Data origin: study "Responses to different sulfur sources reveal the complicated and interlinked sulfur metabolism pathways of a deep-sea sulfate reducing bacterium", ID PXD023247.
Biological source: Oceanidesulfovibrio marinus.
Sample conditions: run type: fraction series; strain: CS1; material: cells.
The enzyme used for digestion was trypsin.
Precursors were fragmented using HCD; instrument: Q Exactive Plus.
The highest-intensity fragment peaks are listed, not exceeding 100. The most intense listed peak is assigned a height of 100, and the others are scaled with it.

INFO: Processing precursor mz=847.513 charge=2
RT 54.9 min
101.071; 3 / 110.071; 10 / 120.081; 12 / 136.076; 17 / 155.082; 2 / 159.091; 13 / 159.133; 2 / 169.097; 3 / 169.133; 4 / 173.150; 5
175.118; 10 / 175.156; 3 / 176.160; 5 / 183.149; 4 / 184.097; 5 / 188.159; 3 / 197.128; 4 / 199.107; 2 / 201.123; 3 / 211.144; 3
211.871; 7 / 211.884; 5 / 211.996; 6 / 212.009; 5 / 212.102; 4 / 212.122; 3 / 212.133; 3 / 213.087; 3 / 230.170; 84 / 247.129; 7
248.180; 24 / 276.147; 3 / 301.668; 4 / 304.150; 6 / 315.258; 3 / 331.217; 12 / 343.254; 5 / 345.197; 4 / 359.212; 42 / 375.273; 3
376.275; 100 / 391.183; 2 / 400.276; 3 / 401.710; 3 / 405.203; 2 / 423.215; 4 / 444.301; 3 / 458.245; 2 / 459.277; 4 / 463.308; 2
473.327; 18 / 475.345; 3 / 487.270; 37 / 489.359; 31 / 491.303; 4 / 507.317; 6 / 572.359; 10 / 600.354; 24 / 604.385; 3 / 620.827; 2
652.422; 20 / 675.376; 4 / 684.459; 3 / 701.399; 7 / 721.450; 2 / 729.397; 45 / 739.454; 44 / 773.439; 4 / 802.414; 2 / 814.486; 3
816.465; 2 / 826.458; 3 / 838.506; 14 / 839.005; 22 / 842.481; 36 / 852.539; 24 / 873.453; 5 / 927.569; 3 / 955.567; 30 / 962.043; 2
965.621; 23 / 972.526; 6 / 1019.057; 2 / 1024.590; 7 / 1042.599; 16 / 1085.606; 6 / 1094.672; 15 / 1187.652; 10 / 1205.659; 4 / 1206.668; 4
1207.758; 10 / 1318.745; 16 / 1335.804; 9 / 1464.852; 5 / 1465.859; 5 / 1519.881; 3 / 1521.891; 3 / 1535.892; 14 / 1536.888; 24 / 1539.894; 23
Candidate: (tmt)-EQLELLSYLK(tmt)
ID confidence: confident, 99%
Modifications: a TMT 6/10/11-plex tag on the N-terminus and a TMT 6/10/11-plex tag on K10
Elemental formula: C73[13C]8H134N14[15N]2O22
Calculated monoisotopic mass: 1693.0068 Da
Intensity explained: 67%
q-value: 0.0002
Source protein: histidine kinase (DQK91_14385, A0A6P1ZDN6)
Taxon: Oceanidesulfovibrio marinus
Residues whose order the peaks leave open: none
Peaks accounted for:
m/z 101.071: Imm-Q
m/z 136.076: Imm-Y
m/z 201.123: int LS
m/z 230.170: tag ion
m/z 331.217: a1+
m/z 359.212: b1+
m/z 376.275: y1+
m/z 459.277: a2+
m/z 487.270: b2+
m/z 489.359: y2+
m/z 572.359: a3+
m/z 600.354: b3+
m/z 652.422: y3+
m/z 701.399: a4+
m/z 721.450: y4-H2O+
m/z 729.397: b4+
m/z 739.454: y4+
m/z 814.486: a5+
m/z 838.506: p-H2O++
m/z 839.005: p-H2O++ M+1
m/z 842.481: b5+
m/z 852.539: y5+
m/z 927.569: a6+
m/z 955.567: b6+
m/z 965.621: y6+
m/z 1024.590: b7-H2O+
m/z 1042.599: b7+
m/z 1094.672: y7+
m/z 1187.652: b8-H2O+
m/z 1205.659: b8+
m/z 1206.668: b8+ M+1
m/z 1207.758: y8+
m/z 1318.745: b9+
m/z 1335.804: y9+